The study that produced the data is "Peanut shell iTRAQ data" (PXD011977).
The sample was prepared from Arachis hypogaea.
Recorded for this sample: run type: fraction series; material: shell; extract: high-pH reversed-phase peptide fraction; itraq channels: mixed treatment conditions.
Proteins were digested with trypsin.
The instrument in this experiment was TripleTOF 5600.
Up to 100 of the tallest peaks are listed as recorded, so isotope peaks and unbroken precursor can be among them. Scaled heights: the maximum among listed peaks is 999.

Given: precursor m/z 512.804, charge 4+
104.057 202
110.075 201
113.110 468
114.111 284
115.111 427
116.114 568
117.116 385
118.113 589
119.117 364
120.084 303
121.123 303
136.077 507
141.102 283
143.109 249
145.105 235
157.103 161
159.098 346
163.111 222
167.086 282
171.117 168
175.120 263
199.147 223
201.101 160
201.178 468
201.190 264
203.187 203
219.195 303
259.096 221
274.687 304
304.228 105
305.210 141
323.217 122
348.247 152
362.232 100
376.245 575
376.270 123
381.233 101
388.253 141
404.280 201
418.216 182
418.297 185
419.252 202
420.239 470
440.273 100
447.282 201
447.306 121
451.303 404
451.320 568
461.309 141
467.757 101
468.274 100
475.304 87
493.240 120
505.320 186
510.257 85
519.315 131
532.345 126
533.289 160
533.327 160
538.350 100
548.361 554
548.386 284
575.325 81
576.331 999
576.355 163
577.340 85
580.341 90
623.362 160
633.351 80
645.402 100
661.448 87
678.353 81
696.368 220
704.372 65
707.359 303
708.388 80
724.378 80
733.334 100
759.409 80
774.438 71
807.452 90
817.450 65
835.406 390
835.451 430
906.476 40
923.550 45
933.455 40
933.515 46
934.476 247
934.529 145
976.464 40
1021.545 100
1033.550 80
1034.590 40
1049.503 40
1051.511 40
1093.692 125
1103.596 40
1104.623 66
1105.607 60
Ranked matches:
  [iTRAQ8plex]-AAEMQVVAVPSLPK[iTRAQ8plex] - 99%
Formula: C78[13C]14H158N22[15N]2O25S
Intensity explained: 38%
Backbone bonds with an ion: 10 of 13
Measured neutral mass: 2047.187 Da
Residues whose order the peaks leave open: A8-S11
Marked peaks:
576.331 → b(3)
118.113 → tag reporter
376.245 → b(1)
116.114 → tag reporter
451.320 → y(1)
548.361 → y(2)
113.110 → tag reporter
115.111 → tag reporter
835.406 → b(5)
117.116 → tag reporter
119.117 → tag reporter
274.687 → y(2)^2
707.359 → b(4)
114.111 → tag reporter
934.476 → b(6)
447.282 → b(2)
348.247 → a(1)
305.210 → cleaved tag
661.448 → y(3)
577.340 → b(3) isotope
1033.550 → b(7)